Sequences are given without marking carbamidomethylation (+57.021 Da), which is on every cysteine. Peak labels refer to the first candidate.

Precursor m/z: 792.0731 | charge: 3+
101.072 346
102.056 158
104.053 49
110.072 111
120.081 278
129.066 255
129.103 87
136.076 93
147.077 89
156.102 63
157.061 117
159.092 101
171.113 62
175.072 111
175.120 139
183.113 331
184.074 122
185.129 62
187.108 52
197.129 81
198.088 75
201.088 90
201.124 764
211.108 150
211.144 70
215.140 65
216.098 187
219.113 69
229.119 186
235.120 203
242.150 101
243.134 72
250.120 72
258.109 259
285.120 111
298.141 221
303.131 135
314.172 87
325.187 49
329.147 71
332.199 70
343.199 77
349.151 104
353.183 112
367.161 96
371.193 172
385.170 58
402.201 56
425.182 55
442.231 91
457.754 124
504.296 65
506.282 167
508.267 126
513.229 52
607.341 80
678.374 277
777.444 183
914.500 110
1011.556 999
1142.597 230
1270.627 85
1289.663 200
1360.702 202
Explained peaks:
mz,ion
175.120,y1 +R
508.267,y3 +WF
607.341,y4 +V
678.374,y5 +A
777.444,y6 +V
914.500,y7 +H
457.754,y7++
1011.556,y8 +P
506.282,y8++
1142.597,y9 +M
1289.663,y10 +F
1360.702,y11 +A
229.119,b2 +EV
211.108,b2-H2O
298.141,b3-H2O
385.170,b4-H2O
513.229,b5-H2O
102.056,a1
201.124,a2
129.066,int(GA)
147.077,int(SS-CO)
157.061,int(SS-H2O)
171.113,int(LG)
175.072,int(SS)
185.129,int(IA)
187.108,int(VS)
198.088,int(SQ-H2O)
201.088,int(AE)
215.140,int(EI-CO)
216.098,int(SQ)
219.113,int(AF)
235.120,int(PH)
242.150,int(QL)
243.134,int(EI)
258.109,int(GAE)
285.120,int(SSQ-H2O)
303.131,int(SSQ)
314.172,int(AEI)
332.199,int(IAF)
371.193,int(LGAE)
402.201,int(VSSQ)
504.296,int(PHVAV)
101.072,immonium Q
104.053,immonium M
110.072,immonium H
120.081,immonium F
159.092,immonium W
Assignment: EVSSQLGAEIAFMPHVAVWFR (99%)
Modifications: none
Cleavages seen: 11 of 20
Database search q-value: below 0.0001

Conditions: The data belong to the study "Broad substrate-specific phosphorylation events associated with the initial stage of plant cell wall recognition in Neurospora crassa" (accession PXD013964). This one is from Neurospora crassa. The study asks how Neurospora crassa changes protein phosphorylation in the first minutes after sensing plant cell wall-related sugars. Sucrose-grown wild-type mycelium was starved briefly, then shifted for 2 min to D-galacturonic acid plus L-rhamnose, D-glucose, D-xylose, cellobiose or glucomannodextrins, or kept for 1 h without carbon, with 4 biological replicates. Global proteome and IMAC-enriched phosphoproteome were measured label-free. Sample conditions: strain: FGSC 2489; genotype: wild type; medium: Vogel's salts, pre-grown on 2% sucrose; treatment: cellobiose; dose: 0.5%; time: 2 minute. Digested with trypsin. The instrument in this experiment was Q Exactive.